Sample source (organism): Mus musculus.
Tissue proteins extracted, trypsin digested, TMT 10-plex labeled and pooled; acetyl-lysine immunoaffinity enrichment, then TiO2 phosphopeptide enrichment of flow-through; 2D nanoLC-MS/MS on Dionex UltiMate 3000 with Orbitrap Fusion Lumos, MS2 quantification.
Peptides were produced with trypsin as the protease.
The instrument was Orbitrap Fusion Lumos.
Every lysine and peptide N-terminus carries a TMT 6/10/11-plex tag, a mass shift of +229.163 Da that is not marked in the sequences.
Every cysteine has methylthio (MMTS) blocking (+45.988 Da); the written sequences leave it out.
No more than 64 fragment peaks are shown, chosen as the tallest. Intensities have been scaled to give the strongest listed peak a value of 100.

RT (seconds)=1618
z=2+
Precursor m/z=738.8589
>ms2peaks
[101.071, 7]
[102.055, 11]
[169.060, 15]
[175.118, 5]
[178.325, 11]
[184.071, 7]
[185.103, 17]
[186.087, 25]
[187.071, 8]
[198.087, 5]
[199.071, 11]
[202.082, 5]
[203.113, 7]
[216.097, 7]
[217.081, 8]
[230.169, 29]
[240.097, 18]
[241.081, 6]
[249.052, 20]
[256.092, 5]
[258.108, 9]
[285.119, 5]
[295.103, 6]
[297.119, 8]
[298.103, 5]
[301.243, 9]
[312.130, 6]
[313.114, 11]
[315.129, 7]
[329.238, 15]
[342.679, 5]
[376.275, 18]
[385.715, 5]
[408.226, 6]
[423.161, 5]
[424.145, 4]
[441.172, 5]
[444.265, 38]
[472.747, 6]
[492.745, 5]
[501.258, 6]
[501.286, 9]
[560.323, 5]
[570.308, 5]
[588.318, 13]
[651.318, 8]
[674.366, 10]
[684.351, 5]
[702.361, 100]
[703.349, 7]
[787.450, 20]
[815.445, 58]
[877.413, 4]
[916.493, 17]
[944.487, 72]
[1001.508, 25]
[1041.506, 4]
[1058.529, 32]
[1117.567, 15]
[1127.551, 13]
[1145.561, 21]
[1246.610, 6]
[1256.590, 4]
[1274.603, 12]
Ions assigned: 329.238: b1 +V, 444.265: b2 +D, 501.286: b3 +G, 588.318: b4 +S, 702.361: b5 +N, 815.445: b6 +L, 944.487: b7 +E, 1001.508: b8 +G, 1058.529: b9 +G, 1145.561: b10 +S, 186.087: y2-H2O, 187.071: y2-NH3, 315.129: y3-NH3, 570.308: b4-H2O, 684.351: b5-H2O, 1041.506: b9-NH3, 1127.551: b10-H2O, 1256.590: b11-NH3, 301.243: a1, 560.323: a4, 674.366: a5, 787.450: a6, 916.493: a7, 1117.567: a10, 184.071: internal SN-H2O, 198.087: internal SQ-H2O, 202.082: internal SN, 216.097: internal SQ, 101.071: Q immonium, 102.055: E immonium, 230.169: whole tag
Ranked matches:
1. VDGSNLEGGSQQG (99%)
PTMs: only the fixed ones
Elemental formula: C56[13C]4H98N17[15N]O25
Theoretical neutral mass: 1475.7055 Da
Mass error: -1.5 ppm
Cleavages seen: 10 of 12
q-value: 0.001
Protein match: Myozenin-2 (Myoz2, Q9JJW5)
Species: Mus musculus
Measured neutral mass: 1475.703 Da
Cleavage: one end was not made by the enzyme
Residues the ladder does not order: Q11-G13